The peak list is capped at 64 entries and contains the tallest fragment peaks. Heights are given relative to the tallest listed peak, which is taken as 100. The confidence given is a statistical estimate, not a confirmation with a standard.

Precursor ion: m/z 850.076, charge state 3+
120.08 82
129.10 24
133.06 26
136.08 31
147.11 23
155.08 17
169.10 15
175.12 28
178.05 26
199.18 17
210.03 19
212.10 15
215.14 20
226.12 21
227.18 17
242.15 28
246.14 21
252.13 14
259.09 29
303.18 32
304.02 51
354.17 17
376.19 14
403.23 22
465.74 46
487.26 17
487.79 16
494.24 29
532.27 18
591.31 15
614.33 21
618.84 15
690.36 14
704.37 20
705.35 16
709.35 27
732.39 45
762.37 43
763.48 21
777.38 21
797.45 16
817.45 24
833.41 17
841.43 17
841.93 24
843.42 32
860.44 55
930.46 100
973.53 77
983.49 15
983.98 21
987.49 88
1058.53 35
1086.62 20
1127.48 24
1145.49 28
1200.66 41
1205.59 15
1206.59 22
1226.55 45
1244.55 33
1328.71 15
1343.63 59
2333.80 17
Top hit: [Gln->pyro-Glu]-QYLVFHDGDSVVFAGPAGNSVETR
Certainty: 99%
PTMs: cyclisation to pyroglutamate on the N-terminus | Formula: C114H166N30O37 | Calculated monoisotopic mass: 2547.2030 Da | Matched intensity: 45% | Bond coverage: 12 of 23 | Species: Homo sapiens | Order not fixed by the main ion series: Q1-V4, F5-S10, S20-T23
Peak identities: {"120.08": "immonium F", "136.08": "immonium Y", "155.08": "internal-GP", "169.10": "internal-PA", "175.12": "y1", "226.12": "internal-AGP", "465.74": "y9++", "487.26": "b4", "494.24": "y10++", "591.31": "y5", "705.35": "y6", "762.37": "y7", "833.41": "y8", "930.46": "y9", "987.49": "y10", "1058.53": "y11", "1127.48": "b10-H2O", "1145.49": "b10", "1205.59": "y12", "1206.59": "y12 13C", "1226.55": "b11-H2O", "1244.55": "b11", "1343.63": "b12"}

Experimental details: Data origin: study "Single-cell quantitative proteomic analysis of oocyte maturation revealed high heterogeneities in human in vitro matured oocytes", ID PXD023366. The sample is from Homo sapiens. Sample details: material: oocyte (single cell); time: germinal vesicle stage; treatment: none (immature). Protease for the digest: trypsin. Recorded with HCD fragmentation (instrument: Q Exactive HF).